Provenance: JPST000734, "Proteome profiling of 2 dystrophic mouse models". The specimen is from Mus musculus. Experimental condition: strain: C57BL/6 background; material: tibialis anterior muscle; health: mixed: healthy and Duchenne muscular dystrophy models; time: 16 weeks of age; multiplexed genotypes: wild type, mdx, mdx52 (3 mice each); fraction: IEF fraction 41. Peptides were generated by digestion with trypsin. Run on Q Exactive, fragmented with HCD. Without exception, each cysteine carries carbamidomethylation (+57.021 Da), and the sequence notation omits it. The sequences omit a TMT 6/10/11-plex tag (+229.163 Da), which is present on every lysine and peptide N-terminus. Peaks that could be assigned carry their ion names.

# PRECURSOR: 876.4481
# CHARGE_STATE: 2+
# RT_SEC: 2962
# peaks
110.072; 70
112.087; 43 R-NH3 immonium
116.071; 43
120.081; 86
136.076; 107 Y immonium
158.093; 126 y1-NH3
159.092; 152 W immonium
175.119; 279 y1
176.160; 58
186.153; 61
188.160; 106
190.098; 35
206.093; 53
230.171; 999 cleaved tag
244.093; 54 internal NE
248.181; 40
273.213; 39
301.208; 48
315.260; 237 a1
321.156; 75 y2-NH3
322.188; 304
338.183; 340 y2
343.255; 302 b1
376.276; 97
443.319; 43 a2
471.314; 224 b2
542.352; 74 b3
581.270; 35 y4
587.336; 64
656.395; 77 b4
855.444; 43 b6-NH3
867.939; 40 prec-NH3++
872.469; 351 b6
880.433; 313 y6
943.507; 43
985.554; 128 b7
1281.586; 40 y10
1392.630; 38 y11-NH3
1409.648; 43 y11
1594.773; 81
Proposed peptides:
1) LQANTDLWNEYR	99%
Elemental formula: C75[13C]4H119N20[15N]O24
Matched intensity: 77%
Backbone bonds with an ion: 9 of 11
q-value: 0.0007
Taxon: Mus musculus
Observed mass: 1750.882 Da
Order not shown by the fragments: T5-D6, N9-E10